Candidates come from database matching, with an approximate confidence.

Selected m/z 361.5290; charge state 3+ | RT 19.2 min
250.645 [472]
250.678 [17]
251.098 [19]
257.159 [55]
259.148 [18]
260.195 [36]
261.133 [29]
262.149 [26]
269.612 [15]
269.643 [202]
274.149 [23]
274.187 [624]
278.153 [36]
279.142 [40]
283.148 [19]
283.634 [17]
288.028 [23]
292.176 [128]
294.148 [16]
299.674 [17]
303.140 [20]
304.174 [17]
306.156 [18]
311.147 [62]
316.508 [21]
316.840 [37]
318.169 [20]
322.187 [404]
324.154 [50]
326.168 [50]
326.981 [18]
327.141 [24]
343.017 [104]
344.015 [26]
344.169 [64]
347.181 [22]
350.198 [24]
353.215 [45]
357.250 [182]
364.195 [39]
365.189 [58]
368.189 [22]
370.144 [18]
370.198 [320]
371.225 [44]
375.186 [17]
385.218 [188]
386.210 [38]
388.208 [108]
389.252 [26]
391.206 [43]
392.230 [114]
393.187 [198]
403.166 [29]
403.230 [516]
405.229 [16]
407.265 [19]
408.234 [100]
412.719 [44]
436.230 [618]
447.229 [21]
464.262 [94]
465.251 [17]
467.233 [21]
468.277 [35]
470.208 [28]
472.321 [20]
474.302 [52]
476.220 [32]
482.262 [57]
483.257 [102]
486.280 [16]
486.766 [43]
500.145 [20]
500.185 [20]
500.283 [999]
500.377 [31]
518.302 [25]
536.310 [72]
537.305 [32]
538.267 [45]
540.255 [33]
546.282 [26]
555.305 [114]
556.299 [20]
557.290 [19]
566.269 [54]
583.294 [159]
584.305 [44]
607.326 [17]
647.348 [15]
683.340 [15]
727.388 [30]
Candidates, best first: {"AHINFPEVR": "98%"}
PTMs: none; Chemical formula: C49H75N15O13; Monoisotopic mass: 1081.5669 Da; Precursor error: -1.6 ppm; Explained intensity: 57%; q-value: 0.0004; Protein match: GTP cyclohydrolase II (MXAN_0122, Q1DG18); Location: 170-178; Taxon: Myxococcus xanthus; Observed mass: 1081.565 Da; Order not shown by the fragments: A1-I3, V8-R9
Fragment assignments: 250.645 is y(4)++ | 257.159 is y(2)-NH3 | 274.187 is y(2) | 283.148 is b(5)-H2O++ | 304.174 is b(3)-H2O | 322.187 is b(3) | 326.168 is int PEV | 385.218 is y(3)-H2O | 403.230 is y(3) | 408.234 is a(4) | 436.230 is b(4) | 483.257 is y(4)-NH3 | 500.283 is y(4) | 555.305 is a(5) | 566.269 is b(5)-NH3 | 583.294 is b(5) | 647.348 is y(5)

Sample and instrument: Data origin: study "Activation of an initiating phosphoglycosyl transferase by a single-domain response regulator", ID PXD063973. The analysed material came from Myxococcus xanthus DK 1622. Experimental condition: strain: DK1622 background; material: cells. Enzyme used for proteolysis: trypsin. The measurements used Orbitrap Exploris 480 as the mass spectrometer and HCD for fragmentation.